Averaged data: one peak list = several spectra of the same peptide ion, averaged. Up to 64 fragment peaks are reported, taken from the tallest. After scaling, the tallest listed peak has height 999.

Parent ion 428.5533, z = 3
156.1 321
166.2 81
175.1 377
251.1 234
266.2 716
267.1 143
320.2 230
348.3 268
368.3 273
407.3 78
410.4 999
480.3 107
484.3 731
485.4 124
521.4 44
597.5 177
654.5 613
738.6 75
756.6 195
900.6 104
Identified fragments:
266.2: y2-H2O
348.3: b3-H2O
484.3: y4
485.4: y4 13C
597.5: y5
654.5: y6
738.6: y7-NH3
900.6: y8-H2O
Likeliest peptide: MSFYTGISIHK
How sure: 90%
Calculated monoisotopic mass: 1282.6380 Da
Share of listed intensity explained: 48%
Bond coverage: 3 of 10
Residues the ladder does not order: M1-T5, S8-K11

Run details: Sample organism: Zea mays. MS/MS fragmentation: HCD. Expect fragment mass errors of up to 0.5 m/z.